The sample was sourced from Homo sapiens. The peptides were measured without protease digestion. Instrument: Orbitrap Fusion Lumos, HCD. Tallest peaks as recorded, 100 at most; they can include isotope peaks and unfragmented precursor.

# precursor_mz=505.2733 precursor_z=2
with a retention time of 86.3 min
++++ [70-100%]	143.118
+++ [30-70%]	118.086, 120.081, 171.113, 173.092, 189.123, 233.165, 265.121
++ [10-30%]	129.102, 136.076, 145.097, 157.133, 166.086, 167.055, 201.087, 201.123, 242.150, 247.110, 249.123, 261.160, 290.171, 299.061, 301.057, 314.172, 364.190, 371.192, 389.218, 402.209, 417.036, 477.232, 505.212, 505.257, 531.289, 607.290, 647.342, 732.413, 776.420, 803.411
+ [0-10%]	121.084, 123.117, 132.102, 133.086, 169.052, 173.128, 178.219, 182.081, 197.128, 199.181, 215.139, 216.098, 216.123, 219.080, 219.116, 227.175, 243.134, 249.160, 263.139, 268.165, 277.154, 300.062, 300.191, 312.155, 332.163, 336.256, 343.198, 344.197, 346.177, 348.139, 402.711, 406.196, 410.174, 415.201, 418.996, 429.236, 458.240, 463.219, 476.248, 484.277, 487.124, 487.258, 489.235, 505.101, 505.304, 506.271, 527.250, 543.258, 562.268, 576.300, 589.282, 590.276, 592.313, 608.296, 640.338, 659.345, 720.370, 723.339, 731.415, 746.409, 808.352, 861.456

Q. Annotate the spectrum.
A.
118.086	y1
120.081	immonium F
121.084	immonium F isotope
171.113	y2-H2O
189.123	y2
233.165	a2
261.160	b2
290.171	y3
332.163	SMI internal
346.177	MIT internal
389.218	b3
458.240	b4-H2O
476.248	b4
589.282	b5-H2O
607.290	b5
608.296	b5 isotope
720.370	b6
803.411	b7-H2O

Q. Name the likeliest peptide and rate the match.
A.
1. FLQSMITAV	0.99

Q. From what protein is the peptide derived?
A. Cholesteryl ester transfer protein (CETP, P11597), residues 425 to 433.

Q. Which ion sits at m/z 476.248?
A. m/z: 476.248 | Ion: b4 | Description: the first 4 residues (FLQS), charge 1+

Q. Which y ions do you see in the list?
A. y1, y2 and y3.